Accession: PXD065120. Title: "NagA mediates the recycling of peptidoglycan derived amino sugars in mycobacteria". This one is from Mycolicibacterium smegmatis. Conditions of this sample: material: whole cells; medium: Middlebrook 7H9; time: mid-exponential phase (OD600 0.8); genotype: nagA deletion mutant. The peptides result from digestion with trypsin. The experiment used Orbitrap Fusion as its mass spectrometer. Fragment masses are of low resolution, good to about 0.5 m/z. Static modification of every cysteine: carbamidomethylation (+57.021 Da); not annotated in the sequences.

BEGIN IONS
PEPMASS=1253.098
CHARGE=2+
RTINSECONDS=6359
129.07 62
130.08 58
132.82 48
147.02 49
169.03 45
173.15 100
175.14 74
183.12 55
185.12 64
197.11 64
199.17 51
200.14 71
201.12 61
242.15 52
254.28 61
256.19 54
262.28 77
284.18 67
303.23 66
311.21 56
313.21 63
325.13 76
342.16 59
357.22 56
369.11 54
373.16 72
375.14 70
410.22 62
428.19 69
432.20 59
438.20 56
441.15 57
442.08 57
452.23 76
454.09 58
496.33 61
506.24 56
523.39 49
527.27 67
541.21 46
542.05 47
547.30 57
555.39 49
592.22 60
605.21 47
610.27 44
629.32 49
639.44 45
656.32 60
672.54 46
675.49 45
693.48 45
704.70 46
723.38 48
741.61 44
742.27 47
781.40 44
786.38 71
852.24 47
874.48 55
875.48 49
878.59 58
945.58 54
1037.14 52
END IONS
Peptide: SIADGPSIWNYINEAAQENGIDK (fairly confident)
Formula: C109H165N29O39
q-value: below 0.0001
Observed mass: 2504.181 Da
Residues the ladder does not order: S1-P6, S7-E14, A16-Q17, E18-N19
Fragment ions: 129.07 = y1-H2O, 147.02 = y1, 173.15 = a2, 183.12 = b2-H2O, 262.28 = y2, 369.11 = b4-H2O, 375.14 = y3, 432.20 = y4, 541.21 = b6, 610.27 = b7-H2O, 675.49 = y6, 723.38 = b8-H2O, 874.48 = y8, 945.58 = y9